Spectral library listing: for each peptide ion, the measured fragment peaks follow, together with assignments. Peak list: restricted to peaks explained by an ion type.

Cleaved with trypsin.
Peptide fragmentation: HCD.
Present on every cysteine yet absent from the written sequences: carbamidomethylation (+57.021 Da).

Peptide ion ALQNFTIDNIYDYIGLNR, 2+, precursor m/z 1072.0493
157.133	23	a2
185.131	29	b2
243.109	25	internal QN
459.271	60	y4
735.417	51	y6
850.446	52	y7
1013.509	53	y8
1240.629	78	y10
1355.653	100	y11
1468.747	66	y12
1569.782	97	y13
1716.844	36	y14
Match probability: 99%

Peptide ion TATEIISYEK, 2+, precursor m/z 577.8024
129.103	48	y1-H2O
130.087	21	y1-NH3
136.076	39	imm(Y)
145.098	100	a2
147.113	49	y1
173.092	54	b2
173.130	9	internal IS-CO
183.113	9	internal IS-H2O
201.124	9	internal IS
203.101	9	internal TE-CO
213.088	11	internal TE-H2O
231.098	35	internal TE
243.136	7	internal EI
256.128	7	b3-H2O
258.145	13	y2-H2O
276.156	15	y2
344.182	12	internal TEI
385.173	10	b4-H2O
403.183	9	b4
439.218	14	y3
526.250	37	y4
639.336	45	y5
752.420	49	y6
881.455	30	y7
982.512	45	y8
Match probability: 99%